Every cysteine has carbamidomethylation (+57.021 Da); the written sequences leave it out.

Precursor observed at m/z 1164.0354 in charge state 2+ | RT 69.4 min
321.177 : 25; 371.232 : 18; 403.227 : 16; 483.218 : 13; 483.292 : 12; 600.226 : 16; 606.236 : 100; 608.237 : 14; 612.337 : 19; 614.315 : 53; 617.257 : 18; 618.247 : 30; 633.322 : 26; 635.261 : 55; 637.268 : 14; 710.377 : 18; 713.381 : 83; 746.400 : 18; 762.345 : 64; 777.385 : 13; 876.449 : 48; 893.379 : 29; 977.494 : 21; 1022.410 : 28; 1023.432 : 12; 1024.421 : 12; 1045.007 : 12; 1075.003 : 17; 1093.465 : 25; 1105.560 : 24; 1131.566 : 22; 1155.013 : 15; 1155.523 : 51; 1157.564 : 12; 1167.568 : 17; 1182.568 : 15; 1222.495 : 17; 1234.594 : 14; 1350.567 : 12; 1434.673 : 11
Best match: VADISQVYTQEAEMRPLGCC [99%]
Elemental formula: C96H155N27O34S3
Calculated mass: 2326.0392 Da
Error: +7.3 ppm
Intensity explained: 59%
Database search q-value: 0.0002
Peptide ends: one end was not made by the enzyme
Stretches of unproven order: V1-Q6, P16-C19
What each peak is: y5 at 606.236, b7 at 713.381, y6 at 762.345, b6 at 614.315, p-NH3²⁺ at 1155.523, b8 at 876.449, y7 at 893.379, y8 at 1022.410, y9 at 1093.465, b10 at 1105.560, b9 at 977.494, y10 at 1222.495, b19²⁺ at 1075.003, p-H2O²⁺ at 1155.013, b11 at 1234.594, y11 at 1350.567, b13 at 1434.673

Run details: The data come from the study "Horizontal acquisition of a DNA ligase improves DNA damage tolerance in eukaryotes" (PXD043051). The sample was obtained from Adineta vaga. The sample: material: whole animal soluble protein extract. The proteins were cleaved with trypsin. Instrument used: timsTOF Pro.